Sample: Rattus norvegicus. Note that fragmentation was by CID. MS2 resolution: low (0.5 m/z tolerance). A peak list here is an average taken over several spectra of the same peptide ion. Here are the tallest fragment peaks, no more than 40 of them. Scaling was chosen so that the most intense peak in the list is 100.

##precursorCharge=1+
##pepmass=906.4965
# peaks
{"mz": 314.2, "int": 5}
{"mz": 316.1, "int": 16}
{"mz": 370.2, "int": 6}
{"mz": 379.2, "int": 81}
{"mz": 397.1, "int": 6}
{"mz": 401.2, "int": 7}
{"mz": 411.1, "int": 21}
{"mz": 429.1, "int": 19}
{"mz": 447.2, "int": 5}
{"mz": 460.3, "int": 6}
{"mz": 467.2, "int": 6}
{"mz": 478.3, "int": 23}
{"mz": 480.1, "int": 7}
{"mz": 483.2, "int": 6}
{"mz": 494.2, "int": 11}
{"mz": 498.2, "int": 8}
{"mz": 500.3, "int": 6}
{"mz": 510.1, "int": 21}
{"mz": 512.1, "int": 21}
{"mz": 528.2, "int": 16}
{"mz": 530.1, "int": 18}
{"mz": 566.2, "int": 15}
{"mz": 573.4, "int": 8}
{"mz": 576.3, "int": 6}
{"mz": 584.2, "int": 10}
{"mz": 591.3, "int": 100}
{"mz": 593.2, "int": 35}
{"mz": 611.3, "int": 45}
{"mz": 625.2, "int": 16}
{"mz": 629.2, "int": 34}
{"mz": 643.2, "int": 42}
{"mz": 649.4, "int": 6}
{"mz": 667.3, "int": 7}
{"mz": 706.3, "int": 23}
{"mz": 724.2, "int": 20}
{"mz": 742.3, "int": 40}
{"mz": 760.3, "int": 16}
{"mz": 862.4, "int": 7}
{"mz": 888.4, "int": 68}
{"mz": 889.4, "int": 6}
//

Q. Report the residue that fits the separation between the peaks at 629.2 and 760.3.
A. The step is 131.1; methionine (M) has residue mass 131.0 and matches it.

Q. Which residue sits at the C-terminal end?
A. K (lysine).

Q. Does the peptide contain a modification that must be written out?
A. The answer is no.

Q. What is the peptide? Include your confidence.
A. SLDLVTMK 0.99

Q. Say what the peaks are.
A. 316.1 b3 | 379.2 y3 | 411.1 b4-H2O | 429.1 b4 | 478.3 y4 | 510.1 b5-H2O | 528.2 b5 | 591.3 y5 | 611.3 b6-H2O | 629.2 b6 | 706.3 y6 | 742.3 b7-H2O | 760.3 b7 | 888.4 precursor-H2O

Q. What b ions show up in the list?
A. b3, b4, b5, b6 and b7.

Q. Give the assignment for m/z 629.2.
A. You are looking at b6 at m/z 629.2, which corresponds to the first 6 residues (SLDLVT), charge 1+.

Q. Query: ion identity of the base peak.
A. The m/z 591.3 peak is y5, meaning the last 5 residues (LVTMK), charge 1+.